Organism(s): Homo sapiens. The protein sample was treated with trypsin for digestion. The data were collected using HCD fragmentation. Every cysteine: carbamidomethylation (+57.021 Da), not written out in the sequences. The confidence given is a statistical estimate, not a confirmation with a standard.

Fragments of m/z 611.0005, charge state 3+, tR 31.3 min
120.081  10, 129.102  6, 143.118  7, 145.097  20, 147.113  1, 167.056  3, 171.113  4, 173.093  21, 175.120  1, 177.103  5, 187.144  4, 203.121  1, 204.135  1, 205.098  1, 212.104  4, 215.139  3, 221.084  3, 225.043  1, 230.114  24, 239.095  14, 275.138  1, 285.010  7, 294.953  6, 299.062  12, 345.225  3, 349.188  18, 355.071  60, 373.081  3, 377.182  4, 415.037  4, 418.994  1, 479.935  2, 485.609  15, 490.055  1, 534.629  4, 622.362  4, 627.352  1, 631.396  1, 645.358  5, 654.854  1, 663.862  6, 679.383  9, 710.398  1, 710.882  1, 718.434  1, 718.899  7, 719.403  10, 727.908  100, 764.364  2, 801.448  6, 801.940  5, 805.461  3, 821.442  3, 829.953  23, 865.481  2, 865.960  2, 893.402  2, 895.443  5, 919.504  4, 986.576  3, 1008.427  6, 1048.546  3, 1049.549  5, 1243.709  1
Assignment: TAGFPNGSLGKRPSGSLGK (0.99)
Modifications: none
Formula: C79H131N25O25
Theoretical neutral mass: 1829.9748 Da
Error: +2.7 ppm
Bond coverage: 9 of 18
Source protein: G-protein coupled receptor family C group 5 member B (GPRC5B, Q9NZH0)
Measured neutral mass: 1829.980 Da
Order taken from the database: T1-A2, G7-L9, G10-R12, P13-L17
Labelled peaks: y15(2+) at 727.908; b3 at 230.114; y17(2+) at 829.953; b2 at 173.093; a2 at 145.097; a4 at 349.188; y15-H2O(2+) M+1 at 719.403; imm(F) at 120.081; y14(2+) at 679.383; y15-H2O(2+) at 718.899; int(LG-CO) at 143.118; y1-H2O at 129.102; int(GF-CO) at 177.103; y7 at 645.358; y13(2+) at 622.362; int(LG) at 171.113; b4 at 377.182; b3-H2O at 212.104; y16(3+) at 534.629; y10 at 986.576; y17-NH3(2+) at 821.442; y1 at 147.113; y13 at 1243.709; y2 at 204.135; y7-H2O at 627.352; int(GF) at 205.098